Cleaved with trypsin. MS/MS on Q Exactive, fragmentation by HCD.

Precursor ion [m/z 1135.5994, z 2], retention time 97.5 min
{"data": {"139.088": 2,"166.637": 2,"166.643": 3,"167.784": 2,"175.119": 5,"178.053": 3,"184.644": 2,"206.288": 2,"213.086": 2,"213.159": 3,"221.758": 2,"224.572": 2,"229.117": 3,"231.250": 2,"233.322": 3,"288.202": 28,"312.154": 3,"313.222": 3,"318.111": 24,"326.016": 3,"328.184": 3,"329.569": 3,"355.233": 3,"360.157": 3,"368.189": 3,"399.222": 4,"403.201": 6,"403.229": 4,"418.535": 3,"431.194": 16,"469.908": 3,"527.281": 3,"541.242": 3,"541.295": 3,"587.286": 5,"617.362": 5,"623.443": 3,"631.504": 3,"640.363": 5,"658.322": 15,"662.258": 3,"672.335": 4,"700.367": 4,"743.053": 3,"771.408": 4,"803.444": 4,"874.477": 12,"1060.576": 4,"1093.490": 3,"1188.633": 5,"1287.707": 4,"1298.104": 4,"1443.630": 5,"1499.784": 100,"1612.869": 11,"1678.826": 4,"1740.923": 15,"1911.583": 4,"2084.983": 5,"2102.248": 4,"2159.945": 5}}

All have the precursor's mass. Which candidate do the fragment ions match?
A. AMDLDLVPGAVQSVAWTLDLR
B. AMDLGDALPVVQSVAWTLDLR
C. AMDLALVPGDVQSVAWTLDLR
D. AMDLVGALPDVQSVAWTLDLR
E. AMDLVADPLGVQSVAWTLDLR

Candidate D. Count the b and y ions that match: 11 for A, 11 for B, 11 for C, 17 for D and 12 for E.

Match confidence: 99%
Fragment ions: y1 at 175.119 | y2 at 288.202 | y3 at 403.229 | y5 at 617.362 | y6 at 803.444 | y7 at 874.477 | y9 at 1060.576 | y10 at 1188.633 | y11 at 1287.707 | y13 at 1499.784 | y14 at 1612.869 | y16 at 1740.923 | b3 at 318.111 | b4 at 431.194 | b6 at 587.286 | b7 at 658.322 | b8 at 771.408 | a4 at 403.201 | internal PD at 213.086 | internal LV at 213.159 | internal DL at 229.117 | internal PDV at 312.154 | internal DLV at 328.184 | internal MDL at 360.157